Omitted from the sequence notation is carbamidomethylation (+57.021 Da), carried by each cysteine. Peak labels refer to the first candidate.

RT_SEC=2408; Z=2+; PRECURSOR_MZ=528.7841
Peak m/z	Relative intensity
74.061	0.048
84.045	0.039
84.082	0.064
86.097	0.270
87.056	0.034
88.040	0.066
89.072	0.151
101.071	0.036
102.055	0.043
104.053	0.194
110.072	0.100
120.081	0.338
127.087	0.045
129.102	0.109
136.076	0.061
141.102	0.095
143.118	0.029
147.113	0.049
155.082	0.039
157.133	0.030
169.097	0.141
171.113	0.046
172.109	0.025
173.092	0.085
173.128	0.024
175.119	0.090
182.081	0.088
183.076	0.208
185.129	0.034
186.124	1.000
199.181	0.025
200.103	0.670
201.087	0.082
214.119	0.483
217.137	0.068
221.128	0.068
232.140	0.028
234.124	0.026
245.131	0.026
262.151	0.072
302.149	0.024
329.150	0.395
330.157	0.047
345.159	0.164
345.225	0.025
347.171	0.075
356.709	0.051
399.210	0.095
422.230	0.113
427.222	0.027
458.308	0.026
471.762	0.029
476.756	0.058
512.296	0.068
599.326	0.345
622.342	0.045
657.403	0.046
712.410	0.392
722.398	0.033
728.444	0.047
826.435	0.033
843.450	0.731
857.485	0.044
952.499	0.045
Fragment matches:
| m/z | ion |
|---|---|
| 175.119 | y1 +R |
| 262.151 | y2 +S |
| 399.210 | y3 +H |
| 512.296 | y4 +L |
| 599.326 | y5 +S |
| 712.410 | y6 +L |
| 356.709 | y6 2+ |
| 843.450 | y7 +M |
| 422.230 | y7 2+ |
| 471.762 | y8 2+ +V |
| 214.119 | b2 +NV |
| 345.159 | b3 +M |
| 87.056 | a1 |
| 186.124 | a2 |
| 217.137 | internal ML-CO |
| 245.131 | internal ML |
| 86.097 | L/I immonium |
| 104.053 | M immonium |
| 110.072 | H immonium |
ID: NVMLSLHSR - firm
Mods: none
Formula: C44H77N15O13S
Bond coverage: 8 of 8
Source protein: DNA gyrase subunit B (gyrB, A0ABX6EFU8)
Residues: 606-614
Measured neutral mass: 1055.554 Da
Order not shown by the fragments: none
Probably co-isolated: AEEAQALIGR [z=2] - b2 201.087, y2 232.140, y3 345.225, y4 458.308, y6 657.403, y7 728.444, b8 826.435, y8 857.485

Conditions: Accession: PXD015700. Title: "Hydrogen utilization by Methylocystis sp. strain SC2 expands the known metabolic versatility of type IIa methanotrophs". Species of origin: Methylocystis hydrogenophila. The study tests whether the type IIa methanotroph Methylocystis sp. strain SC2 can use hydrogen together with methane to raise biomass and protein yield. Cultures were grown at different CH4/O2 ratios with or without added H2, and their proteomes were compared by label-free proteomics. Cell pellets lysed by sonication in 2% sodium deoxycholate with TCEP at 95 °C, alkylated with iodoacetamide, digested with LysC and trypsin, SDC removed with TFA, C18 desalted; label-free LC-MS/MS on Q Exactive. The sample: strain: SC2; material: cells. Enzyme used for proteolysis: trypsin. MS used: Q Exactive.